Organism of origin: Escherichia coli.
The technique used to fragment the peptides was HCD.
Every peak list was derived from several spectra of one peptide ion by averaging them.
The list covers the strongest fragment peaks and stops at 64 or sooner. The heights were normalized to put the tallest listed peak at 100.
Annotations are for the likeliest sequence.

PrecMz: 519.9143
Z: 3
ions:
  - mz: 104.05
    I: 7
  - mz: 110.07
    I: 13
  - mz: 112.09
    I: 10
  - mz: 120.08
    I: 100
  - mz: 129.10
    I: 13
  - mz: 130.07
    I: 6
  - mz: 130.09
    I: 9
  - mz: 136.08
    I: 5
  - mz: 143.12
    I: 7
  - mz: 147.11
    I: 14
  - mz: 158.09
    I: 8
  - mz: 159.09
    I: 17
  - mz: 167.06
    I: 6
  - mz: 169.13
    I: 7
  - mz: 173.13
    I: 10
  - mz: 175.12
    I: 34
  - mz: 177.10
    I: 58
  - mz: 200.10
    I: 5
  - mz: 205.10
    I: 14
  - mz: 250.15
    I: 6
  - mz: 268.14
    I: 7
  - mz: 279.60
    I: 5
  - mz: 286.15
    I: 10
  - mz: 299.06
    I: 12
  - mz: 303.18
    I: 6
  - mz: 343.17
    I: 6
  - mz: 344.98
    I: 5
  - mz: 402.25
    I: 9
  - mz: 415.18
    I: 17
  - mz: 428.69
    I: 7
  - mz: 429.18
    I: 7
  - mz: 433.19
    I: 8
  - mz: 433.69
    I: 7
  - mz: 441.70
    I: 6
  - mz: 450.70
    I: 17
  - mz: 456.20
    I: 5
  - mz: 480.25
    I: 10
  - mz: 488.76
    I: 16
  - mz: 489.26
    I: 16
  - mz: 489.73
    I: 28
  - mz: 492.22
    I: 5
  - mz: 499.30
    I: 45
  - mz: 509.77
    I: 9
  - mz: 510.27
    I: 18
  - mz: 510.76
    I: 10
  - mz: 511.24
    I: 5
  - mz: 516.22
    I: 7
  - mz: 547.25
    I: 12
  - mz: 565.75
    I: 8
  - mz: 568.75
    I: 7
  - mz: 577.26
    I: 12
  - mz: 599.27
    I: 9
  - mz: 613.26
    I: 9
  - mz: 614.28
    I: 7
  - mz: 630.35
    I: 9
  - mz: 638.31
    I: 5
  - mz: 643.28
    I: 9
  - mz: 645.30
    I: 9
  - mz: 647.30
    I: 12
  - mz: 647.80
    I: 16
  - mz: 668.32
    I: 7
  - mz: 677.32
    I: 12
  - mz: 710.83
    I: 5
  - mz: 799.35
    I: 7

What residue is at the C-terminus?
R, that is, arginine.

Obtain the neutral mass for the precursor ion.
The neutral mass is 1556.721 Da, from (m/z − 1.00728) × 3.

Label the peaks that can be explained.
immonium M (104.05); immonium R-NH3 (112.09); immonium F (120.08); y_1-NH3 (158.09); immonium W (159.09); y_1 (175.12); a_2 (177.10); b_2 (205.10); y_4^2+ (250.15); y_2-NH3 (286.15); y_2 (303.18); y_3 (402.25); y_4 (499.30); y_9-NH3^2+ (568.75); y_9^2+ (577.26); y_5 (630.35); y_11-H2O^2+ (668.32); y_11^2+ (677.32)

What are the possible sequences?
#1 GFSIDLWAMPVQR, carrying a potassium ion in place of a proton (+37.956 Da) at an undetermined site	very high, 99%

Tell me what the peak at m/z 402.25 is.
You are looking at y_3 at m/z 402.25, which corresponds to the last 3 residues (VQR), charge 1+.

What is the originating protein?
Dipeptide-binding protein (dppA, P23847), residues 371 to 383.

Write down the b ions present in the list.
b2.

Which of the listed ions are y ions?
y1, y2, y3, y4, y5, y9 and y11.